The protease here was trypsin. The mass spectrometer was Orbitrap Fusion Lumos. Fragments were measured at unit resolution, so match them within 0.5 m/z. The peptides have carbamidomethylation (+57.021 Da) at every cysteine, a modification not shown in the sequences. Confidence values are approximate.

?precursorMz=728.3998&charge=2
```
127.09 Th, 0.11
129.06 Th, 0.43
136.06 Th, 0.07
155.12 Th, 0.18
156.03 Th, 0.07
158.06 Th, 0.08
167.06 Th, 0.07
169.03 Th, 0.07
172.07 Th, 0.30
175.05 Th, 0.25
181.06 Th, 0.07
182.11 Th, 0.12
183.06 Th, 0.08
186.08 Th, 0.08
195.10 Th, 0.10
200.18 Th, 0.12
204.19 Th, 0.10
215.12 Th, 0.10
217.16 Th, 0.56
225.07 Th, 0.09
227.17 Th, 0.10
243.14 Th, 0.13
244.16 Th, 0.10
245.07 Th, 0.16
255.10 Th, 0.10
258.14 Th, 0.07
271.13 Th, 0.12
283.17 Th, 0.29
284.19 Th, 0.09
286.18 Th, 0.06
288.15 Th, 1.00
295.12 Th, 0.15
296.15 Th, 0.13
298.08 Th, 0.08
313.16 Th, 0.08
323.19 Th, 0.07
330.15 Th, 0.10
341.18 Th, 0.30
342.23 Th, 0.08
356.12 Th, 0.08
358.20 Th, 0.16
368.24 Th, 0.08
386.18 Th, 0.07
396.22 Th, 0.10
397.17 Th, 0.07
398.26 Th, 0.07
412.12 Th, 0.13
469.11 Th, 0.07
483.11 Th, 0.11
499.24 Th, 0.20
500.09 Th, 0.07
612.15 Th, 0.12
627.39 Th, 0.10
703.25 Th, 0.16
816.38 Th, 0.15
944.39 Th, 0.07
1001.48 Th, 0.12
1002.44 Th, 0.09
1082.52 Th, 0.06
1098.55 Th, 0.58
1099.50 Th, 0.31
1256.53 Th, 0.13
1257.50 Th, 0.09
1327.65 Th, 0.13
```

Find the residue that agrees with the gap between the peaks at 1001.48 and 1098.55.
They sit 97.07 apart, and that matches proline (P) (residue mass 97.05).

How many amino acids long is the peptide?
14 residues.

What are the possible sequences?
KASAPGQISVNDLR [confident, 99%]

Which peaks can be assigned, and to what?
175.05  y1+ +R
288.15  y2+ +L
703.25  y6+
816.38  y7+ +I
944.39  y8+ +Q
1001.48  y9+ +G
1098.55  y10+ +P
1256.53  y12+ +SA
1327.65  y13+ +A
200.18  b2+ +KA
358.20  b4+ +SA
158.06  y1-NH3+
271.13  y2-NH3+
386.18  y3-NH3+
499.24  y4-H2O+
182.11  b2-H2O+
341.18  b4-NH3+
172.07  a2+
330.15  a4+
500.09  y4-H2O+ isotope
1002.44  y9+ isotope
1099.50  y10+ isotope
1257.50  y12+ isotope

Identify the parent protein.
3-dehydroquinate dehydratase (aroD, Q8X5X7), residues 230 to 243.

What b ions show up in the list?
b2 and b4.

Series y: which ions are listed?
y1, y2, y6, y7, y8, y9, y10, y12 and y13.